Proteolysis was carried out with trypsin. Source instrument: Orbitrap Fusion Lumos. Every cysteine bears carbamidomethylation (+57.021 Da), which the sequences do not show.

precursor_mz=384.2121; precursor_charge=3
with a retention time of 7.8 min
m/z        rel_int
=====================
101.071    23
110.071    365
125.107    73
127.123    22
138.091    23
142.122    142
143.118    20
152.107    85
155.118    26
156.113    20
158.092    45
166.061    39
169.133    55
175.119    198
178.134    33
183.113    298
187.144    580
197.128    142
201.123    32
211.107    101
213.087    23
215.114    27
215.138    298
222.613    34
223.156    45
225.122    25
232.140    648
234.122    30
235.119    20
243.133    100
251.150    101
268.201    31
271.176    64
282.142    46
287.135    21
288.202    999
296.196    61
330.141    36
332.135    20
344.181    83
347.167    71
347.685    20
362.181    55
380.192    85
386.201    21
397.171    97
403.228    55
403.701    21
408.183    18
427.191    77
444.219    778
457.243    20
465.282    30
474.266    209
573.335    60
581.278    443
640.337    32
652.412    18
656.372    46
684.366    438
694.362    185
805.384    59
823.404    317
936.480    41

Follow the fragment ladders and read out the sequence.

The 3+ precursor ion, m/z 384.2121, has neutral mass 1149.614 Da.

The y ions, taken from the C-terminus, build up from water plus a proton (19.018):
y1 175.119: +156.101 = R
y2 232.140: +57.021 = G
y3 347.167: +115.027 = D
y4 444.219: +97.052 = P
y5 581.278: +137.059 = H
y6 694.362: +113.084 = L/I
y7 823.404: +129.042 = E
y8 936.480: +113.076 = L/I
From the last y ion to the whole peptide (MH+): 214.14 = possibly L/I + T

From these steps alone: [214.14 Da]LELHPDGR. L = Leu or Ile.

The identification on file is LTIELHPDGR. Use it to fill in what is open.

- LT: calculated 214.132, observed 214.14
Calculated mass 1149.614 Da; observed 1149.614 Da.

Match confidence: confident, 99%
Assignments: 175.12 = y1, 232.14 = y2, 347.17 = y3, 444.22 = y4, 222.61 = y4^2+, 581.28 = y5, 694.36 = y6, 347.69 = y6^2+, 823.40 = y7, 936.48 = y8, 215.14 = b2, 158.09 = y1-17, 215.11 = y2-17, 330.14 = y3-17, 427.19 = y4-17, 197.13 = b2-18, 187.14 = a2, 213.09 = internal PD, 223.16 = internal LH-28, 225.12 = internal IE-18, 235.12 = internal HP, 243.13 = internal IE, 251.15 = internal LH, 344.18 = internal TIE, 362.18 = internal ELH-18, 380.19 = internal ELH, 110.07 = Imm-H